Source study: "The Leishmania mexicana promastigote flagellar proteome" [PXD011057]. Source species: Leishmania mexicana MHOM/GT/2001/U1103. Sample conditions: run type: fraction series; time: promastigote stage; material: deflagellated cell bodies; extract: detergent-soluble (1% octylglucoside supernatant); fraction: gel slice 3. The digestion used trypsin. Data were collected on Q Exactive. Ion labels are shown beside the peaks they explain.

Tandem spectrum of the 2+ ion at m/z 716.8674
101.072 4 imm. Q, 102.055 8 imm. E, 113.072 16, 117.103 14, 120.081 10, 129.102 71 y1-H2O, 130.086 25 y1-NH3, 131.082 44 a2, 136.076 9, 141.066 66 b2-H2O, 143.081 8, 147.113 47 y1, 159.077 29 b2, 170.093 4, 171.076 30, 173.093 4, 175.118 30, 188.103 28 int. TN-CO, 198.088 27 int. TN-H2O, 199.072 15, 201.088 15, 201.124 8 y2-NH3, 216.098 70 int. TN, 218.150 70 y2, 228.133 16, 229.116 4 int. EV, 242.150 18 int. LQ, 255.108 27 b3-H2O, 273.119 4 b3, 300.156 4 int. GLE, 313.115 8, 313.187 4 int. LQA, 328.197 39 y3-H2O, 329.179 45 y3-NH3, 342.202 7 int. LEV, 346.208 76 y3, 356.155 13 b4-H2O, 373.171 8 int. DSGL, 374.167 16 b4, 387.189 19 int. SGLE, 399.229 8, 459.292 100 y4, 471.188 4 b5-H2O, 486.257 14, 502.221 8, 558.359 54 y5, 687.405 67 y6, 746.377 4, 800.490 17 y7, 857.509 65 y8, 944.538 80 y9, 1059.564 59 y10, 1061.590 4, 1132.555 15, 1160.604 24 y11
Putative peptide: GTNTDSGLEVLQAK [0.99]
Molecular formula: C59H101N17O24; Monoisotopic mass: 1431.7205 Da; Explained intensity: 84%; Cleavages seen: 12 of 13; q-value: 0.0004; Protein: Xaa-Pro dipeptidase (LMXM_34_2350, E9B6B5); Residues: 143-156; Measured neutral mass: 1431.720 Da